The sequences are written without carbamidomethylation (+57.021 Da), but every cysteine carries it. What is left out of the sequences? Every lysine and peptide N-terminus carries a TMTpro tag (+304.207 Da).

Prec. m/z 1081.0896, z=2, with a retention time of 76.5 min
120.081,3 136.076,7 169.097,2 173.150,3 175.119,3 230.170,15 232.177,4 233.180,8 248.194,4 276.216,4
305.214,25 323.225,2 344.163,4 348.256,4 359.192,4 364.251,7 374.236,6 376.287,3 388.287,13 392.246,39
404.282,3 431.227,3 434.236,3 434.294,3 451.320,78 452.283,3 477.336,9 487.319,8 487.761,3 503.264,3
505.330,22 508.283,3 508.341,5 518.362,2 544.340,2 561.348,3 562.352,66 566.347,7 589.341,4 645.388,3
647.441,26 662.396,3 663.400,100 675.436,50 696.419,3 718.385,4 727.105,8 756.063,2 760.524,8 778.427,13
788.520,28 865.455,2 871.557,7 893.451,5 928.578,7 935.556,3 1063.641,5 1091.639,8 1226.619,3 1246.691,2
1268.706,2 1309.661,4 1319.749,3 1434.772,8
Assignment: SLGIIM[Oxidation]GYIDDPDK
Conf.: confident
Other candidates: none
Mods: oxidation on M6
Formula: C84[13C]14H159N17[15N]4O30S
Calculated monoisotopic mass: 2160.1634 Da
Precursor error: +0.6 ppm
Matched intensity: 79%
Cleavages seen: 11 of 13
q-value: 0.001
Source protein: RAB11-binding protein RELCH (Relch, A0A8I5ZRA1)
Taxon: Rattus norvegicus
Precursor neutral mass: 2160.165 Da
Ions assigned: 136.076 (immonium Y), 305.214 (cleaved tag), 364.251 (a1), 392.246 (b1), 434.294 (y1-NH3), 451.320 (y1), 477.336 (a2), 487.319 (b2-H2O), 505.330 (b2), 544.340 (b3-H2O), 562.352 (b3), 566.347 (y2), 645.388 (y3-H2O), 647.441 (a4), 663.400 (y3), 675.436 (b4), 760.524 (a5), 778.427 (y4), 788.520 (b5), 871.557 (b6-CH4SO), 893.451 (y5), 928.578 (b7-CH4SO), 935.556 (b6), 1091.639 (b8-CH4SO), 1226.619 (y8), 1309.661 (y9-CH4SO), 1319.749 (b10-CH4SO), 1434.772 (b11-CH4SO)

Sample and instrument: In terms of species, the sample is from Rattus norvegicus. The sample: material: whole brain. Digestion protease: trypsin. MS2 spectra: HCD, acquired on Orbitrap Fusion.